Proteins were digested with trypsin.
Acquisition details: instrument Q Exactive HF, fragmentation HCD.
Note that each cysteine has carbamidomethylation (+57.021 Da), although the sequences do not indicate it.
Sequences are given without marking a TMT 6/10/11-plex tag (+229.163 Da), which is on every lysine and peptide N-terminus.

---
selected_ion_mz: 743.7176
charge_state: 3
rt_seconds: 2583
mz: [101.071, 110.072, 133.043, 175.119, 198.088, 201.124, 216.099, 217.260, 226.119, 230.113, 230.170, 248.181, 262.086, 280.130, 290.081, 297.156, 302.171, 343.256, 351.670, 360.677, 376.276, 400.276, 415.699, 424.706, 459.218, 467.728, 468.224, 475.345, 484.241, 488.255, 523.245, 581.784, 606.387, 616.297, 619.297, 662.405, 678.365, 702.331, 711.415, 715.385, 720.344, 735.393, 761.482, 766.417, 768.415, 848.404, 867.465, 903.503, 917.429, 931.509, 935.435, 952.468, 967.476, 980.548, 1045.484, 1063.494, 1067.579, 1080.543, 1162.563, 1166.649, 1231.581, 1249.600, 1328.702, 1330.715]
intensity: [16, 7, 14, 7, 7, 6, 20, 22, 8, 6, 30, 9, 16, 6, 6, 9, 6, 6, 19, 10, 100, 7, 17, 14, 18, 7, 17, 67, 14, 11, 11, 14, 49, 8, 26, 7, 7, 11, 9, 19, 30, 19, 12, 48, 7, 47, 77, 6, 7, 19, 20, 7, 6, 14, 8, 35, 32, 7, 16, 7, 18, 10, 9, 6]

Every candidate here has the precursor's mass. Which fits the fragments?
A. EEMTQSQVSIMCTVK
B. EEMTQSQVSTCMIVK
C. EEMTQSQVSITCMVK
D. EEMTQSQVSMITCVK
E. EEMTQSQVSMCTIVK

C

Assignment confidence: very high, 99%
Annotated peaks: 376.276 -> y1; 867.465 -> y5; 475.345 -> y2; 606.387 -> y3; 766.417 -> y4; 848.404 -> b5; 1063.494 -> b7; 1067.579 -> y7; 720.344 -> b4; 230.170 -> intact tag; 619.297 -> b3; 216.099 -> internal QS; 935.435 -> b6; 1231.581 -> b9-H2O; 101.071 -> immonium Q; 1162.563 -> b8; 262.086 -> internal TC; 980.548 -> y6; 133.043 -> immonium C(cam); 702.331 -> b4-H2O; 488.255 -> b2; 1249.600 -> b9; 1045.484 -> b7-H2O; 917.429 -> b6-H2O; 198.088 -> internal QS-H2O; 1166.649 -> y8; 230.113 -> internal TQ; 302.171 -> internal SIT; 201.124 -> internal SI